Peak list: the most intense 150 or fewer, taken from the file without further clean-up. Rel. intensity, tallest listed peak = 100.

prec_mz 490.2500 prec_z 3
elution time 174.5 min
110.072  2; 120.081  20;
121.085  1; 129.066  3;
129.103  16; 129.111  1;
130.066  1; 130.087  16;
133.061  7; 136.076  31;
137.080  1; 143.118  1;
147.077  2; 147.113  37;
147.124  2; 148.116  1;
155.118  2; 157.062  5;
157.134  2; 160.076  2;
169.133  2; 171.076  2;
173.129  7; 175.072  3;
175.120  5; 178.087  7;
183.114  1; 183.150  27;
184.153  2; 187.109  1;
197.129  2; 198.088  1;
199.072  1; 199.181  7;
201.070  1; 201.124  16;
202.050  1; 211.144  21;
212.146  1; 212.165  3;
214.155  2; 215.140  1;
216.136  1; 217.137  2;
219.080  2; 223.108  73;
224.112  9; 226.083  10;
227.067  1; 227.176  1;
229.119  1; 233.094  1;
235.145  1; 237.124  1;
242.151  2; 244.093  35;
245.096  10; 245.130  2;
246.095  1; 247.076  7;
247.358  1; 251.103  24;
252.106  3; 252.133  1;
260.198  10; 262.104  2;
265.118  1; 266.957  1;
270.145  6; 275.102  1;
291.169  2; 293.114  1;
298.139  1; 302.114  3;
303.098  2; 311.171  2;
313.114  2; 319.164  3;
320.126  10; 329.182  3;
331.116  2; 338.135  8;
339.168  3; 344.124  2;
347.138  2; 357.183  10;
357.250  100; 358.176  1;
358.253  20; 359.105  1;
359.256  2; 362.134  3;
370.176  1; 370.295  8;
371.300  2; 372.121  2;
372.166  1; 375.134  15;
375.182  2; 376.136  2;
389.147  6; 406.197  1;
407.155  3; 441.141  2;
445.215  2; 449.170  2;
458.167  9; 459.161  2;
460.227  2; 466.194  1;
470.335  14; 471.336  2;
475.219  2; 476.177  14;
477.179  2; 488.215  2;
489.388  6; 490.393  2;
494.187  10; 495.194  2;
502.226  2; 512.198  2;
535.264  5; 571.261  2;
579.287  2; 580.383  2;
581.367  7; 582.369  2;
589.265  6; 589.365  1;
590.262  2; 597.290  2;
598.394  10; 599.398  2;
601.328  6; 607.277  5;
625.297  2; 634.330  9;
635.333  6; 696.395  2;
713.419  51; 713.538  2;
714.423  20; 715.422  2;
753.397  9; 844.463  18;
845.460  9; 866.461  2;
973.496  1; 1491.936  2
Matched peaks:
y1-H2O+: 129.103
y1-NH3+: 130.087
immonium Y: 136.076
immonium Y iso1: 137.080
internal-SS-CO: 147.077
y1+: 147.113
y1+ iso1: 148.116
internal-SS-H2O: 157.062
internal-SL-CO: 173.129
internal-SS: 175.072
internal-SL-H2O: 183.114
internal-IP-CO: 183.150
internal-IP-CO iso1: 184.153
internal-SL: 201.124
internal-IP: 211.144
internal-IP iso1: 212.146
internal-QI-CO: 214.155
internal-LM-CO: 217.137
internal-MD-CO: 219.080
a2+: 223.108
a2+ iso1: 224.112
b2-H2O+: 233.094
internal-QI: 242.151
internal-DQ: 244.093
internal-DQ iso1: 245.096
internal-LM: 245.130
internal-MD: 247.076
b2+: 251.103
b2+ iso1: 252.106
y2+: 260.198
internal-SSS: 262.104
b3-H2O+: 320.126
b3+: 338.135
y3+: 357.250
y3+ iso1: 358.253
y3+ iso2: 359.256
internal-MDQ: 375.134
internal-MDQ iso1: 376.136
b4-H2O+: 407.155
y4+: 470.335
y4+ iso1: 471.336
internal-LMDQ: 488.215
b5-H2O+: 494.187
b5-H2O+ iso1: 495.194
b5+: 512.198
y5-NH3+: 581.367
y5-NH3+ iso1: 582.369
y5+: 598.394
y5+ iso1: 599.398
b6-H2O+: 607.277
y6-NH3+: 696.395
y6+: 713.419
y6+ iso1: 714.423
y6+ iso2: 715.422
y7+: 844.463
y7+ iso1: 845.460
Possible identities:
#1 SYSSSLMDQIPIK	0.99
PTMs: none
Elemental formula: C64H105N15O22S
Monoisotopic mass: 1467.7279 Da
Explained intensity: 71%
Bond coverage: 10 of 12
Species: Homo sapiens
Measured neutral mass: 1467.728 Da

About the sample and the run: Species: Homo sapiens. Conditions of this sample: strain: HEK293T; material: cells; method: Q Exactive, data-dependent MS/MS. The sample was digested using trypsin. These are HCD spectra.